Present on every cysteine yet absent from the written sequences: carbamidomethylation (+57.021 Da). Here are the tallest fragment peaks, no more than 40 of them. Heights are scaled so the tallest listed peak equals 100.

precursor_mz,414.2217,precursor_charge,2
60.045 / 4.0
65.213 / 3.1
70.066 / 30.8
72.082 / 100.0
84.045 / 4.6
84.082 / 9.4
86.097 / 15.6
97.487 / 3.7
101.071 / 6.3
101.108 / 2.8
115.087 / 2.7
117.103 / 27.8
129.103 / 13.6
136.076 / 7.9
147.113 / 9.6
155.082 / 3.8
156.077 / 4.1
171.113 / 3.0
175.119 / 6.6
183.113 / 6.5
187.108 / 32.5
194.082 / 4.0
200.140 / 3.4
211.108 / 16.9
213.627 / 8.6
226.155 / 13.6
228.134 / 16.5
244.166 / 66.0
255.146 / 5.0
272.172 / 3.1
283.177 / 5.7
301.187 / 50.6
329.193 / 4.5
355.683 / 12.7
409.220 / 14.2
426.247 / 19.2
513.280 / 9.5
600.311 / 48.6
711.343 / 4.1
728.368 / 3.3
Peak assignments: 72.08 = immonium V | 600.31 = y6+ | 70.07 = immonium P | 426.25 = y4+ | 211.11 = b2-NH3+ | 228.13 = b2+ | 409.22 = y4-NH3+ | 355.68 = y7-H2O++ | 513.28 = y5+ | 213.63 = y4++ | 175.12 = y1+ | 101.07 = immonium Q | 255.15 = y2-NH3+ | 84.05 = immonium Q-NH3 | 329.19 = y3+ | 711.34 = y7-NH3+ | 60.05 = immonium S | 155.08 = int(PG) | 200.14 = a2+ | 728.37 = y7+ | 272.17 = y2+
Peptide call: VQSSPGPR
Probability: 0.99
Other candidates: nothing close
Formula: C34H58N12O12
Mass error: -1.0 ppm
Intensity explained: 54%
Bond coverage: 7 of 7
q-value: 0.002
Measured neutral mass: 826.429 Da

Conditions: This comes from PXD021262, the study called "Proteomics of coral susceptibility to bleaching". Experimental condition: organism: Montipora capitata; material: coral tissue and skeletal matrix. Cleavage enzyme: trypsin. Peptides were fragmented with HCD and the spectra were recorded on Q Exactive.